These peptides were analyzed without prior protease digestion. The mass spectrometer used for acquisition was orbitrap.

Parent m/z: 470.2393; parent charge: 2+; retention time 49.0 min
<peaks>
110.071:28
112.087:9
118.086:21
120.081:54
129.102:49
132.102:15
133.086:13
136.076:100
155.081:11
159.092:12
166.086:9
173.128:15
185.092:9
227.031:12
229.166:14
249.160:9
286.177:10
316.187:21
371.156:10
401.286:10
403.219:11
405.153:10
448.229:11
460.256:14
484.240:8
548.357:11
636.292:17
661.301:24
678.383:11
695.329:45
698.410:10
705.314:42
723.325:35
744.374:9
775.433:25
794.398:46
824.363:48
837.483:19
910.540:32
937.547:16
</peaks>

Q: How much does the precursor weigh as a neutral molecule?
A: 938.464 Da, the result of (m/z minus 1.00728) times 2.

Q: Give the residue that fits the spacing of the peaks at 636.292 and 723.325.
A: The spacing comes out at 87.033. That corresponds to serine (S), residue mass 87.032.

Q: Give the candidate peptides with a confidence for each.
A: {"GRFSMGSVV": 0.99}

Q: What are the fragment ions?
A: imm. R-NH3 112.087; y1 118.086; imm. F 120.081; y3-H2O 286.177; b4 448.229; b6 636.292; a7 695.329; b7-H2O 705.314; b7 723.325

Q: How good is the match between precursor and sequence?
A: Theoretical m/z 470.2395; mass error -0.4 ppm.

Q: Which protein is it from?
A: Complex I assembly factor ACAD9, mitochondrial (ACAD9, Q9H845), residues 303 to 311.